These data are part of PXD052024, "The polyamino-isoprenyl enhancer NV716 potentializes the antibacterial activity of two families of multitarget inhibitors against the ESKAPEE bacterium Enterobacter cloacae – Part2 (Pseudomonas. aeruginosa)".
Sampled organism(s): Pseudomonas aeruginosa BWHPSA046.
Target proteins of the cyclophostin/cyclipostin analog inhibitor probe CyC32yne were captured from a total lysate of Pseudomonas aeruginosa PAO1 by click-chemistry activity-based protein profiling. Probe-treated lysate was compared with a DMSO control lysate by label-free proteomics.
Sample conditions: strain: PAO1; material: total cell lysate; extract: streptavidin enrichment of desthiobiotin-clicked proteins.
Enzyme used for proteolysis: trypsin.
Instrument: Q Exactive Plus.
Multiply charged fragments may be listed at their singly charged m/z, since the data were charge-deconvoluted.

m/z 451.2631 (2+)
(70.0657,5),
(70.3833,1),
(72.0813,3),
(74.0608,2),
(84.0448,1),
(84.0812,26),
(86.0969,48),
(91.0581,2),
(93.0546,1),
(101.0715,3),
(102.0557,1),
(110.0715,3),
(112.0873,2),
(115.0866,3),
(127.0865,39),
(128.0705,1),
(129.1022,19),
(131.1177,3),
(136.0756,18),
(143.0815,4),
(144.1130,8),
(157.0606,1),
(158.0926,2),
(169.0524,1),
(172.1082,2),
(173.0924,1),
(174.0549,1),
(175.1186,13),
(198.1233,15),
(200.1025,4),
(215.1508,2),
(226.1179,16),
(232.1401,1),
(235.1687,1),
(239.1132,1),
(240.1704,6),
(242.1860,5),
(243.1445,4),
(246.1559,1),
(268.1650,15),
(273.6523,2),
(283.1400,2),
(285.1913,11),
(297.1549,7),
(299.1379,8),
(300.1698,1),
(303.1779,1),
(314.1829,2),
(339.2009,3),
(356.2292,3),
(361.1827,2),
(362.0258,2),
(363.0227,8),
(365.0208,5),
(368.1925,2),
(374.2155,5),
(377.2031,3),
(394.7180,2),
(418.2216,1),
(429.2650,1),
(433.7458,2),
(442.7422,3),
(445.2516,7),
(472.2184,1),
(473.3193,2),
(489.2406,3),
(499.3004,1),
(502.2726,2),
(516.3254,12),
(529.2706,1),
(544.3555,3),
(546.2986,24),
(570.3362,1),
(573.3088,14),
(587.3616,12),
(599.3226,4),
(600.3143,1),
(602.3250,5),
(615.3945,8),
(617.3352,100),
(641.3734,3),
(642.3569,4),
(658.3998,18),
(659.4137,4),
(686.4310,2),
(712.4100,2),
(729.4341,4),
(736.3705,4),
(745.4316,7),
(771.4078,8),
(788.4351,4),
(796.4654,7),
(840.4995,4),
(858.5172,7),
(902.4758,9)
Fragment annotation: imm(T) (74.0608), imm(Q-NH3) (84.0448), imm(L/I) (86.0969), imm(Q) (101.0715), imm(R-NH3) (112.0873), y1-NH3 (158.0926), y1 (175.1186), b2-NH3 (268.1650), y5++ (273.6523), b2 (285.1913), y6-H2O++ (300.1698), y2 (303.1779), b3-NH3 (339.2009), b3 (356.2292), y3 (374.2155), y7++ (394.7180), y4 (445.2516), y5-NH3 (529.2706), y5 (546.2986), y6-H2O (599.3226), y6-NH3 (600.3143), y6 (617.3352), y7-NH3 (771.4078), y7 (788.4351)
Possible sequences:
1. LK(+43.01)ATAAQR [90%]
Modified residues: carbamylation on K2; Formula: C37H68N14O12; Monoisotopic mass: 900.5141 Da; Matched intensity: 40%; Cleavages seen: 7 of 7; Order not fixed by the main ion series: none